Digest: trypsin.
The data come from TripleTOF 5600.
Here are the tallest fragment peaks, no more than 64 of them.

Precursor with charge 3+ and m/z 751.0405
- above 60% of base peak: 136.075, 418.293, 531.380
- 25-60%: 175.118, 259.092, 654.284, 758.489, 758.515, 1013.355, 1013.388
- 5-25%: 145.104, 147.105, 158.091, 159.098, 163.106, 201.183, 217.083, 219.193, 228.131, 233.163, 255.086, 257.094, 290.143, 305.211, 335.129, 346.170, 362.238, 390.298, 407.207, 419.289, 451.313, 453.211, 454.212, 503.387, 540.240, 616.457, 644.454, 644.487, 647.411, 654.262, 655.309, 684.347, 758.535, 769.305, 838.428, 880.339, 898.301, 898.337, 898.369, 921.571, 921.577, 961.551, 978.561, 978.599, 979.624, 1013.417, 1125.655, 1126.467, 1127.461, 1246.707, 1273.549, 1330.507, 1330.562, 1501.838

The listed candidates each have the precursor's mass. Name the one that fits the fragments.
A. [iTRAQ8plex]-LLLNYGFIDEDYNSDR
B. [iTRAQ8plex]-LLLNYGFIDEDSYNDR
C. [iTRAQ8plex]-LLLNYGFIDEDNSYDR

Final answer: C, [iTRAQ8plex]-LLLNYGFIDEDNSYDR.

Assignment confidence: 99%
Fragment assignments: Imm-Y at 136.075, y1-NH3 at 158.091, y1 at 175.118, y2 at 290.143, tag ion at 305.211, a1 at 390.298, b1 at 418.293, y3 at 453.211, a2 at 503.387, b2 at 531.380, y4 at 540.240, b3 at 644.454, y5 at 654.284, b4 at 758.515, y6 at 769.305, y7-H2O at 880.339, y7 at 898.369, b5 at 921.571, b6-NH3 at 961.551, b6 at 978.599, y8 at 1013.388, b7 at 1125.655, y9 at 1126.467, y10 at 1273.549, y11 at 1330.562